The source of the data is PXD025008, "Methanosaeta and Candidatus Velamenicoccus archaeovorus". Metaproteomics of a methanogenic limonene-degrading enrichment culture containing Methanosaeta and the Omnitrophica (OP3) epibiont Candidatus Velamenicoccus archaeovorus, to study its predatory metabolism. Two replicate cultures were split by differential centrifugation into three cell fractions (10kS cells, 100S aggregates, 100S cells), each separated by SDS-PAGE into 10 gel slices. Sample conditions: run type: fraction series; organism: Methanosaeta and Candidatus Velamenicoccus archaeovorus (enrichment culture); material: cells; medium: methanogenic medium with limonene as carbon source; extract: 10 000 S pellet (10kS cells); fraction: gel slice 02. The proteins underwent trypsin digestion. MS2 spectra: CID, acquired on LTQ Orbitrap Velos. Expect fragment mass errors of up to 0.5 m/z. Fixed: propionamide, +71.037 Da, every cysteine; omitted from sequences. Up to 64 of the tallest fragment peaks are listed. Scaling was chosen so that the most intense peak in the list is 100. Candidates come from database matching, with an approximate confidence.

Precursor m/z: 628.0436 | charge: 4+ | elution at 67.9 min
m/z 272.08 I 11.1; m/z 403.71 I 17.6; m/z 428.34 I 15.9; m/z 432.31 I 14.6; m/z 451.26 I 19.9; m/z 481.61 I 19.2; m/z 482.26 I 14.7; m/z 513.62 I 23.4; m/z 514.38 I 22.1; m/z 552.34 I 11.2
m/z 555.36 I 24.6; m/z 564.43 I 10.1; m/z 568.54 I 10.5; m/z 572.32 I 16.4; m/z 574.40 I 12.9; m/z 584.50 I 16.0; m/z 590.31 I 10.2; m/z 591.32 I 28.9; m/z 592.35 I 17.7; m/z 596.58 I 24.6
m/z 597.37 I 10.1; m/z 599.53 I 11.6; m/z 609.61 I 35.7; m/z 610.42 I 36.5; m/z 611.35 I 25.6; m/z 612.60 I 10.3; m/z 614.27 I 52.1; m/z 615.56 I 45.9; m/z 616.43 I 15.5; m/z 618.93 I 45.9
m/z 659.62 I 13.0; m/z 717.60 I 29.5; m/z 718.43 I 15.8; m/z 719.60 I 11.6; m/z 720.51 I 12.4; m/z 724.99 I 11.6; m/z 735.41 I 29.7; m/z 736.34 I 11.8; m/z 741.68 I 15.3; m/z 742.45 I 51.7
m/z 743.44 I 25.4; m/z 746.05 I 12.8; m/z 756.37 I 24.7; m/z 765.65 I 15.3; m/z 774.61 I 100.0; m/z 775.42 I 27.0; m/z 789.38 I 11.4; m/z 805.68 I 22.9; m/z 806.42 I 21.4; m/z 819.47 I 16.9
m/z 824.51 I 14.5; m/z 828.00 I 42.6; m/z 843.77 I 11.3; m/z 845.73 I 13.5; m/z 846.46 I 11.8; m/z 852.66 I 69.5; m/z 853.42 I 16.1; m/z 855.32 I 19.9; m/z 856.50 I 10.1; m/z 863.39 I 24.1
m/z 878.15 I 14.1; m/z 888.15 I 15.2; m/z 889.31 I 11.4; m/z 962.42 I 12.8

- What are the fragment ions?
  451.26 (y3) | 572.32 (b6) | 614.27 (y4) | 717.60 (y11++) | 735.41 (b7) | 736.34 (b7 isotope) | 742.45 (y5) | 743.44 (y5 isotope) | 774.61 (y12++) | 789.38 (b8-NH3) | 806.42 (b8) | 828.00 (b16++) | 852.66 (y14++) | 855.32 (y6) | 856.50 (y6 isotope) | 863.39 (b9) | 888.15 (y15++) | 962.42 (b10)

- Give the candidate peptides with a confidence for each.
  NADLSAYAGVNDGDQYLQYYIR
Assignment confidence: 99%
Could also be: none

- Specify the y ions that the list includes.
  y3, y4, y5, y6, y11, y12, y14 and y15.